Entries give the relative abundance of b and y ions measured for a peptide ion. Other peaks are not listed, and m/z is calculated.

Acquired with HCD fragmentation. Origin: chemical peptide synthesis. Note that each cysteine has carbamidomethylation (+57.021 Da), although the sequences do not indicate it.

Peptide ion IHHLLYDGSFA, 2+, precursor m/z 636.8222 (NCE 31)
237.123 999 y2
251.150 404 b2
388.209 555 b3
389.224 161 b6++
446.737 272 b7++
475.248 394 b8++
501.293 596 b4
518.764 353 b9++
614.377 605 b5
777.441 424 b6
892.468 141 b7
949.489 131 b8
1022.494 81 y9
1036.521 676 b9

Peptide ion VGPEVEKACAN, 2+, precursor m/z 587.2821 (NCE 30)
133.061 170 y1
157.097 30 b2
204.098 80 y2
383.193 120 b4
509.237 999 y9++
537.748 130 y10++
563.261 90 y5
692.303 220 y6
739.398 40 b7
791.372 290 y7
920.414 120 y8
970.466 50 b9
1041.503 40 b10
1074.488 90 y10

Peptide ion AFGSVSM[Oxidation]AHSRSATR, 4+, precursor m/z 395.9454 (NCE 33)
175.119 166 y1
219.113 111 b2
339.188 130 y6++
373.849 92 y10+++
406.872 37 y11+++
407.718 166 y7++
434.236 55 y4
443.236 389 y8++
516.754 148 y9++
560.270 999 y10++
609.804 166 y11++
653.320 37 y12++
681.831 74 y13++

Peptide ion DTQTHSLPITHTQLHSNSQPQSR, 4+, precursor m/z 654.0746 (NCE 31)
175.119 32 y1
217.082 64 b2
244.135 150 y4++
262.151 21 y2
345.140 21 b3
390.210 32 y3
440.712 193 b8++
446.188 54 b4
487.262 999 y4
507.250 86 y13+++
520.747 64 y9++
540.933 86 y14+++
547.777 11 b10++
570.957 21 b15+++
577.289 43 y10++
583.247 64 b5
599.967 43 b16+++
610.978 172 y16+++
615.321 118 y5
616.307 64 b11++
637.982 86 b17+++
641.318 54 y11++
648.673 32 y17+++
666.992 107 b18+++
670.279 129 b6
677.684 11 y18+++
691.842 236 y12++
702.353 236 y6
709.679 54 b19+++
723.370 140 y19+++
730.860 64 b13++
757.053 75 y20+++
760.372 258 y13++
783.363 269 b7
787.402 97 b14++
799.739 21 y21+++
810.896 311 y14++
816.396 172 y7
855.932 32 b15++
867.438 43 y15++
880.416 21 b8
903.428 236 y8
915.964 247 y16++
956.469 11 b17++
972.506 43 y17++
993.500 107 b9
999.985 11 b18++
1016.022 64 y18++
1040.487 97 y9
1094.548 43 b10
1153.571 43 y10
1382.677 21 y12

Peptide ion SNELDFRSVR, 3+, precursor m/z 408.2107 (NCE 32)
175.119 130 y1
202.082 90 b2
259.164 20 y4++
274.187 10 y2
331.125 20 b3
332.698 999 y5++
361.219 70 y3
390.212 300 y6++
446.754 180 y7++
511.275 280 y8++
568.296 100 y9++